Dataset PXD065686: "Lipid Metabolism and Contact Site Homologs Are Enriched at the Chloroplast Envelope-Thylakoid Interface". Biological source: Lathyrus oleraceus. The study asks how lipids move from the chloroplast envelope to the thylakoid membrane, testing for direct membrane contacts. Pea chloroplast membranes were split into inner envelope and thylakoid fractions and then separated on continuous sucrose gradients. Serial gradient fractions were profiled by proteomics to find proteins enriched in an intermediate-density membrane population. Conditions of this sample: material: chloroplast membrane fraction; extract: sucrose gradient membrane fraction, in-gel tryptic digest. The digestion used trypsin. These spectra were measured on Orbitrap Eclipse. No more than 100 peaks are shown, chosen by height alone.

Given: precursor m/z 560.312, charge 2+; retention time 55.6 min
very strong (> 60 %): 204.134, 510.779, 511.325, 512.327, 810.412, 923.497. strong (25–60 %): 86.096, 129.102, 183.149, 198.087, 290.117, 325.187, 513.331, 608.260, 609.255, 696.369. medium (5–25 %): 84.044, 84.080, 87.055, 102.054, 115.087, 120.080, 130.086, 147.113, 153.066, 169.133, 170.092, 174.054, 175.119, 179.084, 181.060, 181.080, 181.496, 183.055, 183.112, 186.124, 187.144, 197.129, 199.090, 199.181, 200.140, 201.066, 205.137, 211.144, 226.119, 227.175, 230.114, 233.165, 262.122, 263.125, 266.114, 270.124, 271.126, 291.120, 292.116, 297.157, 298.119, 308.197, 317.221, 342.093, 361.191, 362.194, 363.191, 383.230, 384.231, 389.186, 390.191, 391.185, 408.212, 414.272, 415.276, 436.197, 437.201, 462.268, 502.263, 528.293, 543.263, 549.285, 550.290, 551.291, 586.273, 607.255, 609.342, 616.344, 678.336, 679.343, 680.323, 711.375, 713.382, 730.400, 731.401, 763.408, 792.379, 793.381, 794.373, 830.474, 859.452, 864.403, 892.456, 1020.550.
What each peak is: 86.096 [imm. L/I]; 87.055 [imm. N]; 120.080 [imm. F]; 169.133 [a2]; 175.119 [y1]; 197.129 [b2]; 325.187 [PLN internal]; 462.268 [y4]; 502.263 [y9-NH3++]; 510.779 [y9++]; 609.342 [y5]; 696.369 [y6]; 793.381 [y7-NH3]; 810.412 [y7]; 923.497 [y8]; 1020.550 [y9]
Likeliest peptide: VPLNSFSSIR (99%)
Mods: none
Molecular formula: C50H82N14O15
Share of listed intensity explained: 25%
Bonds covered: 7 of 9
Observed mass: 1118.609 Da
Residues whose order the peaks leave open: S7-I9